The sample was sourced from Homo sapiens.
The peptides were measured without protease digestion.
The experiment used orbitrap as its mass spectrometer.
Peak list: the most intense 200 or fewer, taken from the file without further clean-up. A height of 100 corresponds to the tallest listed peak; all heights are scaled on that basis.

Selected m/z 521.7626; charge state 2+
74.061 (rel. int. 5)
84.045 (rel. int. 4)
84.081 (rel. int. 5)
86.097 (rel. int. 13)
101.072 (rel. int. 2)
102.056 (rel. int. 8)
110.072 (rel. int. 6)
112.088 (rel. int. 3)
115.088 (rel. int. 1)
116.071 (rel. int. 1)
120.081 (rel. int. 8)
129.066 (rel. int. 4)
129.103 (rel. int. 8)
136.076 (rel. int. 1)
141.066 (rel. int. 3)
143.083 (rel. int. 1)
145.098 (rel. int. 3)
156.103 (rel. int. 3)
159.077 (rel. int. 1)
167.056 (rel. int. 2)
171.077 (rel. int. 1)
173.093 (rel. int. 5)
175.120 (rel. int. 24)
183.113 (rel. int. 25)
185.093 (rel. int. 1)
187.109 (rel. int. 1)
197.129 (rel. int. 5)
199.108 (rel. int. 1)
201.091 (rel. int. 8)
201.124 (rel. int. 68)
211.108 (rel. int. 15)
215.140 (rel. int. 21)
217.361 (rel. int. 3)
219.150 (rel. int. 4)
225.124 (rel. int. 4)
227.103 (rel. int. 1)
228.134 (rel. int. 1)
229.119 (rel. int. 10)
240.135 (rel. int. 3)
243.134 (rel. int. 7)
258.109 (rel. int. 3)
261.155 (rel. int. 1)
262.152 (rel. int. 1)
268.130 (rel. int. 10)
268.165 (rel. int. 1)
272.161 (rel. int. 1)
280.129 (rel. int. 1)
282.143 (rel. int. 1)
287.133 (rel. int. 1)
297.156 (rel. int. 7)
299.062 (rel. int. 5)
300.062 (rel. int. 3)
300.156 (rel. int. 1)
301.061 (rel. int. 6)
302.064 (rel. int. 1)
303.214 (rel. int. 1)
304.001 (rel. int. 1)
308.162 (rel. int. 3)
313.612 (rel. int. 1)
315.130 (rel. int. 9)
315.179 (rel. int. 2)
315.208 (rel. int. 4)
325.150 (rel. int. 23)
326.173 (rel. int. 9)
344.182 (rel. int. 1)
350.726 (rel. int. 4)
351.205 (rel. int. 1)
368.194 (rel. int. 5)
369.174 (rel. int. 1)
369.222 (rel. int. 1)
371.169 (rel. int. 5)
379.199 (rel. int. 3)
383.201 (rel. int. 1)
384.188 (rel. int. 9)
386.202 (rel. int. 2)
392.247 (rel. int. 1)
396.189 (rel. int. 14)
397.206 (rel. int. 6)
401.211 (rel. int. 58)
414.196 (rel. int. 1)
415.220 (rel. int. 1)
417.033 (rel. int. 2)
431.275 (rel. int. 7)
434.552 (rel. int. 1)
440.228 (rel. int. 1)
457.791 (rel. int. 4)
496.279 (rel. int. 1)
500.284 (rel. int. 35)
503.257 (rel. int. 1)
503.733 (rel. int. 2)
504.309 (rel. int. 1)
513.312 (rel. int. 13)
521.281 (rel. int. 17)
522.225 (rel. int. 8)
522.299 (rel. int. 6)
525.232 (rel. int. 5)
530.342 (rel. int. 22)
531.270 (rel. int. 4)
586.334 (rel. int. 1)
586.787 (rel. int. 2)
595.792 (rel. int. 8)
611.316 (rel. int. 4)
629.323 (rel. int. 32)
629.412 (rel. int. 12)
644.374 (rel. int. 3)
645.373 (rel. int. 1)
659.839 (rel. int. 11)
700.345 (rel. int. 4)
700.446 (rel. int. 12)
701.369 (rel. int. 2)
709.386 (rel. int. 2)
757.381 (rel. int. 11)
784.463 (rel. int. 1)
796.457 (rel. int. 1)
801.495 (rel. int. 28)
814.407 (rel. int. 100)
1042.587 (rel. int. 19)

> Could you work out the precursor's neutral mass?
Neutral mass = 2 × (m/z − 1.00728) = 1041.511 Da.

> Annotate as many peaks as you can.
mz,ion
84.045,E-H2O immonium
101.072,int GA-CO
102.056,a1
112.088,R-NH3 immonium
129.066,int GA
175.120,y1
197.129,int VP
199.108,int PE-CO
201.124,a2
211.108,b2-H2O
227.103,int PE
229.119,b2
258.109,int GAE
268.130,b3-H2O
282.143,int AEV-H2O
287.133,y2-NH3
300.156,int AEV
308.162,int EVP-H2O
315.130,int GGAE
325.150,b4-H2O
326.173,int EVP
379.199,y7^2+
383.201,y3-H2O
384.188,y3-NH3
386.202,a5
396.189,b5-H2O
397.206,int AEVP
401.211,y3
414.196,b5
500.284,y4
525.232,b6-H2O
611.316,y5-H2O
629.323,y5
757.381,y7
814.407,y8

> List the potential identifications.
EVGGAEVPER 0.99
Looks chimeric with: ELTAVVQKR, charge 2, m/z 522.32; its peaks: b2 243.134, y2 303.214, b3 344.182, b4 415.220, y3 431.275, y4 530.342, y5 629.412, y6 700.446, y7 801.495